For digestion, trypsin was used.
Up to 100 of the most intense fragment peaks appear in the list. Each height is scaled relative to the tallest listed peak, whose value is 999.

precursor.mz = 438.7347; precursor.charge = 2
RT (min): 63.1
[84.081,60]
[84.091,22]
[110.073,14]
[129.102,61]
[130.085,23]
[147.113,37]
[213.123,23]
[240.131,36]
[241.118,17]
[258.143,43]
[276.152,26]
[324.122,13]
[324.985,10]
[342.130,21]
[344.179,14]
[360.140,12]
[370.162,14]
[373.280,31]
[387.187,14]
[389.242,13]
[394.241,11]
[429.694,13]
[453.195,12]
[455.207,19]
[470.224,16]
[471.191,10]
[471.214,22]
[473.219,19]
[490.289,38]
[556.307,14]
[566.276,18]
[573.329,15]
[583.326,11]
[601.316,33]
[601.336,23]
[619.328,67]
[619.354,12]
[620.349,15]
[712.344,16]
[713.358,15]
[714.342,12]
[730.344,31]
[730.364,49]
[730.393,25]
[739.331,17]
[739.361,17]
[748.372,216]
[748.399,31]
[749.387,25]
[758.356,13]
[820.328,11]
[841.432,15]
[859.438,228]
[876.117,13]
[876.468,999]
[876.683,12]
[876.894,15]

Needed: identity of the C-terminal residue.
K, that is, lysine.

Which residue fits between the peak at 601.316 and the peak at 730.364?
The step is 129.048; glutamate (E) has residue mass 129.043 and matches it.

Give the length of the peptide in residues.
7 residues.

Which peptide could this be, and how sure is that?
KEETLEK (secure)

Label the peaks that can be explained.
{"imm K-17": 84.081, "y1-18": 129.102, "y1-17": 130.085, "y1": 147.113, "b2-18": 240.131, "b2-17": 241.118, "b2": 258.143, "y2": 276.152, "EET-18 internal": 342.130, "ETL internal": 344.179, "EET internal": 360.140, "b3-17": 370.162, "b3": 387.187, "y3": 389.242, "b4-18": 470.224, "b4-17": 471.214, "y4": 490.289, "b5": 601.316, "y5": 619.328, "b6-18": 712.344, "b6": 730.364, "y6": 748.372, "precursor": 876.468}

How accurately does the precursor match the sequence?
Theoretical m/z = 438.7373, thus error = -5.9 ppm.

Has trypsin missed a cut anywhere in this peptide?
Yes, 1: after K1.